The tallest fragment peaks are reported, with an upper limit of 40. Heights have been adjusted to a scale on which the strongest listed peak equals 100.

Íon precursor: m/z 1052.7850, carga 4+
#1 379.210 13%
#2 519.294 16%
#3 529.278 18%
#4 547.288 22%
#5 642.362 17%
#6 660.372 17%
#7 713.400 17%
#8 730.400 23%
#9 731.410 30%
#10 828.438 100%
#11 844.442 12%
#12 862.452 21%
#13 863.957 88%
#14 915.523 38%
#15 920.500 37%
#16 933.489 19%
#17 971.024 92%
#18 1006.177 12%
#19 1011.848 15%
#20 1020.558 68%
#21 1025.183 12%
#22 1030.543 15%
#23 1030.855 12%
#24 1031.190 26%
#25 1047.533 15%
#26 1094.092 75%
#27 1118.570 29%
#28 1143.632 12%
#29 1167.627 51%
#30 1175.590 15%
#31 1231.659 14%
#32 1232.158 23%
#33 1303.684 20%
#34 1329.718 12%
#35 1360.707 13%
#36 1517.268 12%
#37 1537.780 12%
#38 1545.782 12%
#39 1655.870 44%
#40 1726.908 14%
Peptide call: FTGAGILAMANAGPDTNGSQFFVTLAPTQWLDGKHTIFGR
Chance of being right: 0.99
Formula: C191H287N51O55S | Monoisotopic mass: 4207.0949 Da | Precursor error: +3.8 ppm | Intensity explained: 97% | Protein match: Peptidyl-prolyl cis-trans isomerase-like 1 (PPIL1, Q9Y3C6)
Matched peaks:
- 379.210: y3
- 519.294: a6
- 529.278: b6-H2O
- 547.288: b6
- 642.362: b7-H2O
- 660.372: b7
- 713.400: b8-H2O
- 730.400: y6
- 731.410: b8
- 828.438: y14²⁺
- 844.442: b9-H2O
- 862.452: b9
- 863.957: y15²⁺
- 915.523: y8
- 920.500: y16²⁺
- 933.489: b10
- 971.024: y17²⁺
- 1011.848: y27³⁺
- 1020.558: y18²⁺
- 1030.543: y9
- 1030.855: y28³⁺
- 1031.190: y28³⁺ 13C
- 1047.533: b11
- 1094.092: y19²⁺
- 1118.570: b12
- 1143.632: y10
- 1167.627: y20²⁺
- 1175.590: b13
- 1231.659: y21²⁺
- 1232.158: y21²⁺ 13C
- 1303.684: y23²⁺
- 1329.718: y11
- 1360.707: y24²⁺
- 1517.268: y27²⁺
- 1545.782: y28²⁺
- 1655.870: y14
- 1726.908: y15

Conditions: The specimen is from Homo sapiens. The sample: strain: HEK293T; material: cells; treatment: MAGED2 R446C bait; genotype: MAGED2 R446C. The enzyme used for digestion was trypsin. The spectra were recorded with HCD fragmentation.